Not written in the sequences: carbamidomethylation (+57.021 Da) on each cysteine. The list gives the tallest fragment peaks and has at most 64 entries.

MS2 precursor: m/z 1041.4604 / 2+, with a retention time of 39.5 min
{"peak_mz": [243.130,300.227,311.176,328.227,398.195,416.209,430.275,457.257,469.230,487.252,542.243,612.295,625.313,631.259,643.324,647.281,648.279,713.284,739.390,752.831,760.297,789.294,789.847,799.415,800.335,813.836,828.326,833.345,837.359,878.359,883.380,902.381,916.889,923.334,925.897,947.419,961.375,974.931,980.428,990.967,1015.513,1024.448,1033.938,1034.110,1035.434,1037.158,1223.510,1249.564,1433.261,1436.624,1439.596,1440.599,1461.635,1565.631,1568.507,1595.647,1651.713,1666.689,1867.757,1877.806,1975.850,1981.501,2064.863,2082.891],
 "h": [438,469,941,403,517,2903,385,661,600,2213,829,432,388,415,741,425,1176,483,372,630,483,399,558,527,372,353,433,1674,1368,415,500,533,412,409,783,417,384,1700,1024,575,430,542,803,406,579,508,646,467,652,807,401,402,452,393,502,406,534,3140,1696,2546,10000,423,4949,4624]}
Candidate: TLLEGEESRM(ox)SGECAPNVS
Estimated probability: 99%
Mass error: +1.0 ppm; Bond coverage: 11 of 18; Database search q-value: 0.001; Source protein: Keratin, type II cytoskeletal 1 (KRT1, P04264); Location: 484-502; Observed mass: 2080.906 Da; Cleavage: one end was not made by the enzyme
Fragment assignments: {"416.209": "y4", "487.252": "y5 +A", "647.281": "y6 +C", "833.345": "y8 +GE", "1223.510": "y11 +RM(ox)S", "1439.596": "y13 +ES", "1867.757": "y17", "328.227": "b3 +TLL", "457.257": "b4 +E", "643.324": "b6 +GE", "1015.513": "b9 +ESR", "1249.564": "b11 +M(ox)S", "1595.647": "b14 +GEC", "1666.689": "b15 +A", "1877.806": "b17 +PN", "902.381": "y9-18", "925.897": "y17-17^2", "625.313": "b6-18", "980.428": "b18-17^2", "300.227": "a3", "1440.599": "y13 13C"}

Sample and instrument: The specimen is from Zeuxo ezoensis. Proteins were digested with trypsin. The mass spectrometer used for acquisition was timsTOF Pro.